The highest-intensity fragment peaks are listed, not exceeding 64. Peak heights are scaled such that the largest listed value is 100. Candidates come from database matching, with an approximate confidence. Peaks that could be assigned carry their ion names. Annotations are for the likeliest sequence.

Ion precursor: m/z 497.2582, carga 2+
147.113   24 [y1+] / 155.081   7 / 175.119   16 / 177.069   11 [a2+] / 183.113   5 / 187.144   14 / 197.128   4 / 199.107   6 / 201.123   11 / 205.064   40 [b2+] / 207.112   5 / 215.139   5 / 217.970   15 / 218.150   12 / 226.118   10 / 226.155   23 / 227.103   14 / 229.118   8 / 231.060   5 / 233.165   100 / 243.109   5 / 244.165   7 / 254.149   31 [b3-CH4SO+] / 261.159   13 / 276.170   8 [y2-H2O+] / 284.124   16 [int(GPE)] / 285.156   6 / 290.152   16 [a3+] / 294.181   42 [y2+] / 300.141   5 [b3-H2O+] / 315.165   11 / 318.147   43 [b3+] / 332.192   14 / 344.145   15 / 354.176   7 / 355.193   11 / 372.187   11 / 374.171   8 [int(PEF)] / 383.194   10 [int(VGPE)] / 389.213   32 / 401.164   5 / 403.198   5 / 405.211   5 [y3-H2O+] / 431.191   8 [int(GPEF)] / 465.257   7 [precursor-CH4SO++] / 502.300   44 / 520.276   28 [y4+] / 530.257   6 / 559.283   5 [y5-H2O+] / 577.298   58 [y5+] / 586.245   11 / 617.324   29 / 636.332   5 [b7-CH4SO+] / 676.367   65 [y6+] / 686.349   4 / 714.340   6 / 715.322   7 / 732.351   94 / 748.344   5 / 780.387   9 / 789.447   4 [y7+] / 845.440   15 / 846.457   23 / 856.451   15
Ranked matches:
1. M[Oxidation]GIVGPEFK	99%
Chemical formula: C45H72N10O13S
Calculated monoisotopic mass: 992.5001 Da
Matched intensity: 39%
Bonds covered: 6 of 8
Protein match: Plectin (PLEC, Q15149)
Residues: 4130-4138
Protein's organism: Homo sapiens

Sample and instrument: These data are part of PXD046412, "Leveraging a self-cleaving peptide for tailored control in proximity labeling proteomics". Taxonomy: Homo sapiens. The study tests a T2A self-cleaving peptide and a non-cleavable mutant as matched controls for TurboID proximity labeling, so that the protein of interest is present in both experimental and control setups. It is applied to find interactors of the glucocorticoid receptor and the SARS-CoV-2 nucleocapsid and NSP7 proteins in doxycycline-inducible human cells. Sample conditions: material: cells; extract: streptavidin pull-down of biotinylated proteins. Digestion enzyme: trypsin. Data acquired on Q Exactive HF. Processing: isotope clusters collapsed and converted to charge 1; other peaks left as measured.